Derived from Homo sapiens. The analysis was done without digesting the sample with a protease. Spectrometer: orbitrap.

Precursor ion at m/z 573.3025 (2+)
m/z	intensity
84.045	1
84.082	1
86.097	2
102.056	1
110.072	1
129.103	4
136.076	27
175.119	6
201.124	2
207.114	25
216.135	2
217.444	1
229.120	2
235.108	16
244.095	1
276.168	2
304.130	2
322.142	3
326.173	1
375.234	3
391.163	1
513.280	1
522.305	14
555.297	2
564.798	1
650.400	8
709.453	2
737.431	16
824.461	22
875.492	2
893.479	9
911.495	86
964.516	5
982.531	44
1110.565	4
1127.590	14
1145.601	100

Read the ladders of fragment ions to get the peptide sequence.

The neutral mass of the precursor (m/z 573.3025, 2+) is 1144.590 Da.

The y ions, taken from the C-terminus, build up from water plus a proton (19.018):
y1 175.119: +156.101 = R
y2 276.168: +101.049 = T
y3 375.234: +99.066 = V
y4 522.305: +147.071 = F
y5 650.400: +128.095 = K
y6 737.431: +87.031 = S
y7 824.461: +87.030 = S
y8 911.495: +87.034 = S
y9 982.531: +71.036 = A
From the final y ion to the full peptide (MH+): 163.07 = Y

b-ion ladder, read starting at the N-terminus, from a single proton (1.007):
b2 235.108: +234.101 = possibly A + Y, or F + S, or H + P
b3 322.142: +87.034 = S

The spectrum matches YASSSKFVTR, whose calculated mass is 1144.588 Da.

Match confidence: 99%
Annotated peaks: imm K-NH3 (84.082); imm Y (136.076); y1 (175.119); int(VT) (201.124); a2 (207.114); int(SK) (216.135); b2 (235.108); y2 (276.168); b3-H2O (304.130); b3 (322.142); y3 (375.234); b4-H2O (391.163); y4 (522.305); y5 (650.400); y6 (737.431); y7 (824.461); y8-H2O (893.479); y8 (911.495); y9-H2O (964.516); y9 (982.531); prec (1145.601)